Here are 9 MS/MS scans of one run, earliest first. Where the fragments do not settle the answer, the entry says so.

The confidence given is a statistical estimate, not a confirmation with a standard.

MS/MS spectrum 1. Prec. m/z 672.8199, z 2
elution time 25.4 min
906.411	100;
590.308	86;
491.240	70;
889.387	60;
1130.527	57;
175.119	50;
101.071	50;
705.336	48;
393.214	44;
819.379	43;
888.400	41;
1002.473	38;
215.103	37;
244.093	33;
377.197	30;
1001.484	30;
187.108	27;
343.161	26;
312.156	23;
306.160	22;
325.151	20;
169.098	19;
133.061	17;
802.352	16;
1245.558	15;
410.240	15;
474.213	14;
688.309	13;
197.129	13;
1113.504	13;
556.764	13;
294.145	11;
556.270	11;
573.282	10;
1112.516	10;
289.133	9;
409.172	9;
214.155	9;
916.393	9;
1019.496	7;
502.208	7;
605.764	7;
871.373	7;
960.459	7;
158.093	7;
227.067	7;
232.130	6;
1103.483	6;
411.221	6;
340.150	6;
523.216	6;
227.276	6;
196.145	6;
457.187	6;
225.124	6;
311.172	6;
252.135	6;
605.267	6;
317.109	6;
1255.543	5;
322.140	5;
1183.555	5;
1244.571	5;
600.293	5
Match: unknown

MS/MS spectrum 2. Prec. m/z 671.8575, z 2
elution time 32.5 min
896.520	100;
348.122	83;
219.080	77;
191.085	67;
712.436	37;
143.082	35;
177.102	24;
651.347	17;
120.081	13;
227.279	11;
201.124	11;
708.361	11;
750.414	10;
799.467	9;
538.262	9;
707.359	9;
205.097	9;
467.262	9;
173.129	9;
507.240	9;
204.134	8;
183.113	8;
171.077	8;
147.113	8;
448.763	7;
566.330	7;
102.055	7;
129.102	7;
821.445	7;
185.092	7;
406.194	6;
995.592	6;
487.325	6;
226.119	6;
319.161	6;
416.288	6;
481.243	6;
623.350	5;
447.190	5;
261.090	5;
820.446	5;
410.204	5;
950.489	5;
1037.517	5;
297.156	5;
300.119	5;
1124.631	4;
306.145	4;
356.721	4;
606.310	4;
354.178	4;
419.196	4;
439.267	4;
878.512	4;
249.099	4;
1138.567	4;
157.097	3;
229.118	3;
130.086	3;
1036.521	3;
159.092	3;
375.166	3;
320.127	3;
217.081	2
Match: SMEVPSPQAGIVK, probability 0.99
Molecular formula: C58H99N15O19S
Peak labels: imm(E) (102.06) | y1-H2O (129.10) | y1-NH3 (130.09) | y1 (147.11) | internal PS-CO (157.10) | internal PS (185.09) | a2 (191.09) | internal EV-CO (201.12) | b2 (219.08) | internal PQ (226.12) | internal EV (229.12) | internal ME (261.09) | internal PQA (297.16) | a3 (320.13) | b3 (348.12) | internal PQAG (354.18) | y7++ (356.72) | internal PSPQ (410.20) | y4 (416.29) | a4 (419.20) | b4 (447.19) | y9++ (448.76) | internal PQAGI (467.26) | internal PSPQA (481.24) | y5 (487.33) | internal PSPQAG (538.26) | internal PQAGIV (566.33) | y7 (712.44) | y8 (799.47) | y9-H2O (878.51) | y9 (896.52) | y10 (995.59) | y11 (1124.63)

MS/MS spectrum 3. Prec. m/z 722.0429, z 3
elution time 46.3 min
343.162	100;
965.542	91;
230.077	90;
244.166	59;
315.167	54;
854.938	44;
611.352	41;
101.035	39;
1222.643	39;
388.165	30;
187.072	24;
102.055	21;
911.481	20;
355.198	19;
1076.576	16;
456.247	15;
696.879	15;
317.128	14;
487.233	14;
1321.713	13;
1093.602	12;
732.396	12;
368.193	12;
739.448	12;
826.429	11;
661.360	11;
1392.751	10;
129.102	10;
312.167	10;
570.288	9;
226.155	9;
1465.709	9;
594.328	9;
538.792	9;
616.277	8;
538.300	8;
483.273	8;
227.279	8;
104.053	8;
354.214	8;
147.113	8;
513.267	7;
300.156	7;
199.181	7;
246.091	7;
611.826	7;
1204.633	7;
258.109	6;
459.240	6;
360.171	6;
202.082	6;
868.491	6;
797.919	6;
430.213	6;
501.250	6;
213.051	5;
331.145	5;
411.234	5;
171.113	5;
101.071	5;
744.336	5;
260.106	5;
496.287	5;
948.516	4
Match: [Carbamyl]-GEILGGMAAVEQPEKPAAQPK, probability 0.85; or none of these, probability 0.15
Molecular formula: C93H154N26O31S
Peak labels: b1 (101.04) | imm(Q) (101.07) | imm(E) (102.06) | imm(M) (104.05) | y1-H2O (129.10) | y1 (147.11) | internal LG (171.11) | a2 (202.08) | y2-H2O (226.16) | b2 (230.08) | y2 (244.17) | internal GGM (246.09) | internal EQ (258.11) | internal GMA (260.11) | internal AVE (300.16) | a3 (315.17) | internal GGMA (317.13) | internal GMAA (331.15) | b3 (343.16) | y3-H2O (354.21) | y3-NH3 (355.20) | internal PAAQ (368.19) | b4 (456.25) | y9++ (483.27) | b5 (513.27) | y10-H2O++ (538.30) | y10-NH3++ (538.79) | b6 (570.29) | y6-NH3 (594.33) | y6 (611.35) | y11++ (611.83) | y12++ (661.36) | y13++ (696.88) | y14++ (732.40) | y7 (739.45) | y15++ (797.92) | y16++ (826.43) | y17++ (854.94) | y8 (868.49) | y18++ (911.48) | y9-NH3 (948.52) | y9 (965.54) | y10-NH3 (1076.58) | y10 (1093.60) | y11-H2O (1204.63) | y11 (1222.64) | y12 (1321.71) | y13 (1392.75)

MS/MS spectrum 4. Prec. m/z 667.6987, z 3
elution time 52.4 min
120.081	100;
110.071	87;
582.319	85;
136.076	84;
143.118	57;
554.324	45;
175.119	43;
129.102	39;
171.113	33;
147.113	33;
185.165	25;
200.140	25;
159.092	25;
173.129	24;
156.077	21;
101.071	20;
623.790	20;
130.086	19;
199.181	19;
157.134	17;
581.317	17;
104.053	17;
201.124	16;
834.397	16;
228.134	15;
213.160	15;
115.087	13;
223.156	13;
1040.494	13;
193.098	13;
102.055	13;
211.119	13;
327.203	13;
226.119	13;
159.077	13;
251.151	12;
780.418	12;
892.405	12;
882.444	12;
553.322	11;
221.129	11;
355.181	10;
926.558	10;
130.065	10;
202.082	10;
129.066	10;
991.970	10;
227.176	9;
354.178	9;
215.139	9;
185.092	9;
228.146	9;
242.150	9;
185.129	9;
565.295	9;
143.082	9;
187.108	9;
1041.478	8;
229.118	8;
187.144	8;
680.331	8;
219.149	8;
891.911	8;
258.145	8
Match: unassigned

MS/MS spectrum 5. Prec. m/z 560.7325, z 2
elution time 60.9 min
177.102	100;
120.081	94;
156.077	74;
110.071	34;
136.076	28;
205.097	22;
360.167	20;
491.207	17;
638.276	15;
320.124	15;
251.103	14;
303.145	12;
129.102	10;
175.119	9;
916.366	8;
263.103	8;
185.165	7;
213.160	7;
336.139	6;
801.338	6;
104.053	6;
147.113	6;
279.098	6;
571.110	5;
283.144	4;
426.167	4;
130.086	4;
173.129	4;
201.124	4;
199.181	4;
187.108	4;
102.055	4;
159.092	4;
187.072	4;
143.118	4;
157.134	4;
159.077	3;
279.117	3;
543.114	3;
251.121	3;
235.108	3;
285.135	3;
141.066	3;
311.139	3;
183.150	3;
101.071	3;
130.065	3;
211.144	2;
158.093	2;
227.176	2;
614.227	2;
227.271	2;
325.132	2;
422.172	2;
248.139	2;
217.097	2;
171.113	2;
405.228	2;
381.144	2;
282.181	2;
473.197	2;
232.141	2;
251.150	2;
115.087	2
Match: GFDYFMGFH, probability 0.99
Molecular formula: C55H65N11O13S
Peak labels: imm(M) (104.05) | imm(H) (110.07) | imm(F) (120.08) | imm(Y) (136.08) | y1 (156.08) | a2 (177.10) | b2 (205.10) | internal FD-CO (235.11) | internal DY-CO (251.10) | internal FM-CO (251.12) | internal FD (263.10) | internal DY (279.10) | internal FM (279.12) | internal YF-CO (283.14) | y2-H2O (285.14) | y2 (303.15) | internal YF (311.14) | b3 (320.12) | internal FMG (336.14) | y3 (360.17) | internal FDY (426.17) | y4-H2O (473.20) | y4 (491.21) | y5 (638.28) | y6 (801.34) | y7 (916.37)

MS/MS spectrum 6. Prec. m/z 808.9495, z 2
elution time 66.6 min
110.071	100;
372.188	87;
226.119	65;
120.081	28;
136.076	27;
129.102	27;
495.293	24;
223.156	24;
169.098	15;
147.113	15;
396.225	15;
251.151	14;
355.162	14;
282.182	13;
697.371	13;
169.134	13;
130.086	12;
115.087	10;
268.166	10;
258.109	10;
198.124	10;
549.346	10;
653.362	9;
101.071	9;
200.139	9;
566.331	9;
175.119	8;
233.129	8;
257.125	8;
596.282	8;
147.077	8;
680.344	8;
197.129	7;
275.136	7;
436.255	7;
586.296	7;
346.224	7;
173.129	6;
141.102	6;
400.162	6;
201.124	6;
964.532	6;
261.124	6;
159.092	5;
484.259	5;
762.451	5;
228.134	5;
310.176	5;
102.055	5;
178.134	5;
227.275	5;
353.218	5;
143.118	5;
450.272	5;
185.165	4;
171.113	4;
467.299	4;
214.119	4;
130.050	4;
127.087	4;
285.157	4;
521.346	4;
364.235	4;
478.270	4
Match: AMPALNVPAVPAIPQQ, probability 0.85; or none of these, probability 0.15
Molecular formula: C73H121N19O20S
Peak labels: imm(Q) (101.07) | y1-NH3 (130.05) | y1 (147.08) | y2-H2O (257.13) | y2-NH3 (258.11) | internal VPA (268.17) | y2 (275.14) | internal PAL (282.18) | y3-NH3 (355.16) | y3 (372.19) | internal PALN (396.23) | internal PAVPA (436.26) | b5 (484.26) | internal PALNV (495.29) | y6 (653.36) | b7-NH3 (680.34) | b7 (697.37) | b10 (964.53)

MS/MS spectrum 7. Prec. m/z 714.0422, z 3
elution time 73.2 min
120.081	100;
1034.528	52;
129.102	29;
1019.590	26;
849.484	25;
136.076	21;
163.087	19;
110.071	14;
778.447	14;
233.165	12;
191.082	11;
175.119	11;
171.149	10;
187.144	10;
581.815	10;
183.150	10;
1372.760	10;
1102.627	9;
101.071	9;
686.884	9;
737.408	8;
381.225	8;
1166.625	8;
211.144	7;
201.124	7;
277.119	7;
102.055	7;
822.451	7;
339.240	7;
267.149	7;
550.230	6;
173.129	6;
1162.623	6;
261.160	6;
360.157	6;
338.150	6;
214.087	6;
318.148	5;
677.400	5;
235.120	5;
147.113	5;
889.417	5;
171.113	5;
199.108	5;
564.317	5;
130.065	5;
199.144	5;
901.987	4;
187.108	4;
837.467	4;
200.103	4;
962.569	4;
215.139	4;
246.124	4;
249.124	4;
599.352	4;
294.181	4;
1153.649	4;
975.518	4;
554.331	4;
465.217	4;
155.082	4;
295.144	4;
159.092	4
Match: [Carbamyl]-FFETVTPIKPDATFVTQR, probability 0.85; or none of these, probability 0.15
Molecular formula: C99H150N24O29
Peak labels: imm(Q) (101.07) | imm(E) (102.06) | imm(F) (120.08) | a1 (163.09) | internal TP-CO (171.11) | internal TV-CO (173.13) | y1 (175.12) | internal PI-CO (183.15) | b1 (191.08) | internal TP (199.11) | internal TV (201.12) | internal PI (211.14) | internal TF (249.12) | internal FE (277.12) | b2 (338.15) | internal PIK (339.24) | b4-H2O (550.23) | y10++ (581.82) | y12++ (686.88) | y13++ (737.41) | y7 (822.45) | y15++ (837.47) | y16++ (901.99) | y17++ (975.52) | y9 (1034.53) | y10 (1162.62) | y12 (1372.76)

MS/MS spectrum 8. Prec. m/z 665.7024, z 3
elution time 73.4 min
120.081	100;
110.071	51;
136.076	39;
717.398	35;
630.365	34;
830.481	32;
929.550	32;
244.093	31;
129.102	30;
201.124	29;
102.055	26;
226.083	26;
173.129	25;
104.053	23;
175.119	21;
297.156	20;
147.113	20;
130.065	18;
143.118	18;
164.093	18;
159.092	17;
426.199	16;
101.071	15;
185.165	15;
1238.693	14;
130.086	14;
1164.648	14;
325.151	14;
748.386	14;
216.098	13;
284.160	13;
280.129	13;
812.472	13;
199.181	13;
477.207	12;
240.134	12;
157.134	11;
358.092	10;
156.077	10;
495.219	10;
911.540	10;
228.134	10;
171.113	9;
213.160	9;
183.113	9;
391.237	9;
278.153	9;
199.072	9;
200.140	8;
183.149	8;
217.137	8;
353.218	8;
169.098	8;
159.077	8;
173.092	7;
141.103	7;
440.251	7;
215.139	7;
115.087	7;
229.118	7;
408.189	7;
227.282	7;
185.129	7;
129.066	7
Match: ENVT[Dehydrated]SIIGNGVVLSPAALMK, probability 0.35; or none of these, probability 0.65
Peak labels: a1 (102.06) | imm(M) (104.05) | y1-H2O (129.10) | y1-NH3 (130.09) | y1 (147.11) | a2 (216.10) | b2-H2O (226.08) | internal PAA (240.13) | b2 (244.09) | y2 (278.15) | internal T[Dehydrated]SI (284.16) | internal NVT[Dehydrated] (297.16) | b3-H2O (325.15) | internal PAAL (353.22) | y3 (391.24) | b4-H2O (408.19) | b4 (426.20) | b5-H2O (495.22) | y6 (630.37) | y7 (717.40) | y8-H2O (812.47) | y8 (830.48) | y9-H2O (911.54) | y9 (929.55) | y13-H2O (1238.69)

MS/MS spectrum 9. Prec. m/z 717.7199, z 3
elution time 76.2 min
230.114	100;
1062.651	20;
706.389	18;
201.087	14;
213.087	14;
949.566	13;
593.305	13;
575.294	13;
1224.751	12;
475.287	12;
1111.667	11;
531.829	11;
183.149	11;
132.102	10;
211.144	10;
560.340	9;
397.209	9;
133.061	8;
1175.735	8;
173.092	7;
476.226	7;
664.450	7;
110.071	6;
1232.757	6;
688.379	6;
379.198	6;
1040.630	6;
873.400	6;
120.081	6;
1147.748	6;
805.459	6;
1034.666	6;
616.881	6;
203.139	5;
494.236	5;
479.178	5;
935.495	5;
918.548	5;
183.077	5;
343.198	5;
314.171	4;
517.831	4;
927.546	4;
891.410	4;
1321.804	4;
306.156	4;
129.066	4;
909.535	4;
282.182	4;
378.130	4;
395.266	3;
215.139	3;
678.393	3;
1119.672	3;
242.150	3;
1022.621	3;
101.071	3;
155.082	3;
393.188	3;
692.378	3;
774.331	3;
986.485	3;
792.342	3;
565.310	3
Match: EALTFDDVLLVPAHSTVLPN, probability 0.90
Molecular formula: C98H155N23O31
Peak labels: imm(H) (110.07) | imm(F) (120.08) | y1 (133.06) | a2 (173.09) | b2-H2O (183.08) | b2 (201.09) | y2-NH3 (213.09) | y2 (230.11) | internal PAH (306.16) | b3 (314.17) | y3 (343.20) | internal FDD (378.13) | internal PAHS (393.19) | b4-H2O (397.21) | internal TFDD (479.18) | internal PAHST (494.24) | internal PAHSTV (593.31) | b7-H2O (774.33) | b7 (792.34) | b8-H2O (873.40) | b8 (891.41) | y9 (935.50) | b9-H2O (986.49)

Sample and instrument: Proteolytic enzyme: trypsin. Fragmentation by HCD.